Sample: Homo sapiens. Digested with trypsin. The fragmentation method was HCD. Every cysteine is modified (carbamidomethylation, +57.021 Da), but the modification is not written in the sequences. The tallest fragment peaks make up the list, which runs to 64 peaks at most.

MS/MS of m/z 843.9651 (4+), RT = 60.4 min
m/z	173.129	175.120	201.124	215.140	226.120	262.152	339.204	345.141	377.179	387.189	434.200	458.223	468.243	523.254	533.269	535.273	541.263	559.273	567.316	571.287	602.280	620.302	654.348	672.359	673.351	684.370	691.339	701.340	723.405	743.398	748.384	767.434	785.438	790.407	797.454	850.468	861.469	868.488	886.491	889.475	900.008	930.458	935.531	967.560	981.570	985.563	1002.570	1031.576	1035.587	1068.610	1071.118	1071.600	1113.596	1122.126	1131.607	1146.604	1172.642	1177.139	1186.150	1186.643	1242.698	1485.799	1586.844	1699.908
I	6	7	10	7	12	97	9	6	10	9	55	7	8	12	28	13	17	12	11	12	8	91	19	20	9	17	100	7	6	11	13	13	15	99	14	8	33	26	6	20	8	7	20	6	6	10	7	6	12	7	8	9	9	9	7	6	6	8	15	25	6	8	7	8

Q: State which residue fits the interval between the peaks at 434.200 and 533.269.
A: Gap 99.069: valine (V), residue mass 99.068.

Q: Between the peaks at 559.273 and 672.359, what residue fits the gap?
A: The spacing of 113.086 matches leucine or isoleucine (L/I), whose residue mass is 113.084.

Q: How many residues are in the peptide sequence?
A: Peptide length = 34 residues.

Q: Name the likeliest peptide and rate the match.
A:
1) LSADATLLTSGTTATVALLRDGIELVVASVGDSR, probability 0.99

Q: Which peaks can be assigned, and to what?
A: 173.129 [a2]; 175.120 [y1]; 201.124 [b2]; 215.140 [TL internal]; 262.152 [y2]; 345.141 [SADA internal]; 377.179 [y3]; 387.189 [b4]; 434.200 [y4]; 458.223 [b5]; 533.269 [y5]; 541.263 [b6-H2O]; 559.273 [b6]; 620.302 [y6]; 654.348 [b7-H2O]; 672.359 [b7]; 691.339 [y7]; 767.434 [b8-H2O]; 785.438 [b8]; 790.407 [y8]; 868.488 [b9-H2O]; 886.491 [b9]; 889.475 [y9]; 900.008 [y17(2+)]; 935.531 [y18(2+)]; 1002.570 [y10]; 1035.587 [y20(2+)]; 1177.139 [b24-H2O(2+)]; 1186.150 [b24(2+)]; 1186.643 [b24(2+) iso1]; 1242.698 [b25(2+)]; 1485.799 [b16-H2O]